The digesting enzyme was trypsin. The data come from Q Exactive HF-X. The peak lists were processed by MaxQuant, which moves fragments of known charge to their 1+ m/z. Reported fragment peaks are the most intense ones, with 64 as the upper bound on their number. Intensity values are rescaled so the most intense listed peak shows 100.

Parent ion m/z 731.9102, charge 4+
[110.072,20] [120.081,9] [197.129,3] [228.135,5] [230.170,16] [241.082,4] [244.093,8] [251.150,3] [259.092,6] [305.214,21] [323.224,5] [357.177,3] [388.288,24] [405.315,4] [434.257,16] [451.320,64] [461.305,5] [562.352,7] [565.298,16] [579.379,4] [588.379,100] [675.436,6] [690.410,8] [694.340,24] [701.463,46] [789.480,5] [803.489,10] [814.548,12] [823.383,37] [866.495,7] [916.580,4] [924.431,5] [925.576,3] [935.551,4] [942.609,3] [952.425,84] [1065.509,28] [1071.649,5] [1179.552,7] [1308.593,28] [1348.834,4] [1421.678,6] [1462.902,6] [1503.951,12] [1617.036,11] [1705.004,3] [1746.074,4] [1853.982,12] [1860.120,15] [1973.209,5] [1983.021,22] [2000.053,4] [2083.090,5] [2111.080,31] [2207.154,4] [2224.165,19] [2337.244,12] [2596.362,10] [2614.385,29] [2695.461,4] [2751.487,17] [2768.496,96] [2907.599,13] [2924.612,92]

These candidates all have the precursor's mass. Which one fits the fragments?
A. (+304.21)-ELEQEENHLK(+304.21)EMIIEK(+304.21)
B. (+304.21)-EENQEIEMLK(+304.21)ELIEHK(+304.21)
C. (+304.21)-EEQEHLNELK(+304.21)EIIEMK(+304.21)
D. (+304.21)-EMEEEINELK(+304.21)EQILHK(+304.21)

It is D, (+304.21)-EMEEEINELK(+304.21)EQILHK(+304.21).

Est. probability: 99%
Fragment assignments: 110.072 [H immonium], 228.135 [int IN], 241.082 [int EE-H2O], 244.093 [int NE], 251.150 [int LH], 259.092 [int EE], 305.214 [cleaved tag], 357.177 [int EIN], 434.257 [b1], 451.320 [y1], 562.352 [int K(+304.21)E], 565.298 [b2], 588.379 [y2], 675.436 [int ELK(+304.21)], 690.410 [int K(+304.21)EQ], 694.340 [b3], 701.463 [y3], 789.480 [int NELK(+304.21)], 803.489 [int LK(+304.21)EQ], 814.548 [y4], 823.383 [b4], 924.431 [a5], 925.576 [y5-NH3], 942.609 [y5], 952.425 [b5], 1065.509 [b6], 1071.649 [y6], 1179.552 [b7], 1308.593 [b8], 1421.678 [b9], 1503.951 [y7], 1617.036 [y8], 1746.074 [y9], 1853.982 [b10], 1860.120 [y10], 1973.209 [y11], 1983.021 [b11], 2083.090 [a12], 2111.080 [b12], 2207.154 [b13-NH3], 2224.165 [b13], 2337.244 [b14], 2924.612 [precursor]